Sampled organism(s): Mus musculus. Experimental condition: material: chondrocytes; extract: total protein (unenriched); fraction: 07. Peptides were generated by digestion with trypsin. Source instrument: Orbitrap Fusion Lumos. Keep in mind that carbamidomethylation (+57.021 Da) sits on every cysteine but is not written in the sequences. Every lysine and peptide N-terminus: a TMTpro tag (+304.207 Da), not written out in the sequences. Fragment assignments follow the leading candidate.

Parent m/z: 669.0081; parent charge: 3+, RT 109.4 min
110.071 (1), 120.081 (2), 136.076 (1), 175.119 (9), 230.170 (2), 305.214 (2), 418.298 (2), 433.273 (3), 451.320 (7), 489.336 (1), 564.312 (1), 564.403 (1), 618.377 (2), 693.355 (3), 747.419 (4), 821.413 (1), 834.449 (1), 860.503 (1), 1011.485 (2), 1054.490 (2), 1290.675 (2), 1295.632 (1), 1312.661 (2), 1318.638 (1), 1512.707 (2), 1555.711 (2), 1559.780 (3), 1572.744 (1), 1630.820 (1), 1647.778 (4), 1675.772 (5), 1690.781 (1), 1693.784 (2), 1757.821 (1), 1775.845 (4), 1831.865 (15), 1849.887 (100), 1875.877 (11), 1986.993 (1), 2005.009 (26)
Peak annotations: no assignments
Proposed sequence: none found
Observed mass: 2004.002 Da